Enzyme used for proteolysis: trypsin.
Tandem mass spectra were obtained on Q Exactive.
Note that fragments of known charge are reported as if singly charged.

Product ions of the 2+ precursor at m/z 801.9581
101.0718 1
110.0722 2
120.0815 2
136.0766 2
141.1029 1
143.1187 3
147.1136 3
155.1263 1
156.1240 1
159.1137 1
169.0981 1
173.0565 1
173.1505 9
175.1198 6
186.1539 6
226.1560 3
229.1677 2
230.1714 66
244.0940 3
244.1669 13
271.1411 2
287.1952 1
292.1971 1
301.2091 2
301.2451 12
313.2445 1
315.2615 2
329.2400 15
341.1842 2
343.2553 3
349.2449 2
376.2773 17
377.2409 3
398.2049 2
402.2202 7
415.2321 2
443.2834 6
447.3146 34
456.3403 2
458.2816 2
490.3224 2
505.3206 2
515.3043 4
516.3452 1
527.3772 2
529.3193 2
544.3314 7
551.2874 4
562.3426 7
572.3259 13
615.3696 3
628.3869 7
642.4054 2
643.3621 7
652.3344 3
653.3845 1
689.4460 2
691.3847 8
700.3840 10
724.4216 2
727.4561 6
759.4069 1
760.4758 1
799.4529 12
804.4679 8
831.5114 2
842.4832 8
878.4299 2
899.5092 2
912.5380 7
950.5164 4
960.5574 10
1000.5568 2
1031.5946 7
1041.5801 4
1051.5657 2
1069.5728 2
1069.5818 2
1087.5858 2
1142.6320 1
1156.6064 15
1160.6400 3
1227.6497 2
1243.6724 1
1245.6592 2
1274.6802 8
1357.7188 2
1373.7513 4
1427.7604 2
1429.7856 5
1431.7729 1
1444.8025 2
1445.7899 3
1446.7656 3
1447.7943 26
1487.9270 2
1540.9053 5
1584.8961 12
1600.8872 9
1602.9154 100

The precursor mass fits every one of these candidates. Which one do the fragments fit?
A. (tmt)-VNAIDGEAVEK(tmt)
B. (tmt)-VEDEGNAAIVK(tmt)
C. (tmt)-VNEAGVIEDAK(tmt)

Candidate C: (tmt)-VNEAGVIEDAK(tmt).

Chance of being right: 99%
Marked peaks:
376.2773	y1+
447.3146	y2+
562.3426	y3+
691.3847	y4+
804.4679	y5+
960.5574	y7+
1031.5946	y8+
1160.6400	y9+
1274.6802	y10+
329.2400	b1+
443.2834	b2+
572.3259	b3+
643.3621	b4+
700.3840	b5+
799.4529	b6+
912.5380	b7+
1041.5801	b8+
1156.6064	b9+
1227.6497	b10+
1142.6320	y9-H2O+
301.2451	a1+
544.3314	a3+
615.3696	a4+
1602.9154	p+
230.1714	intact tag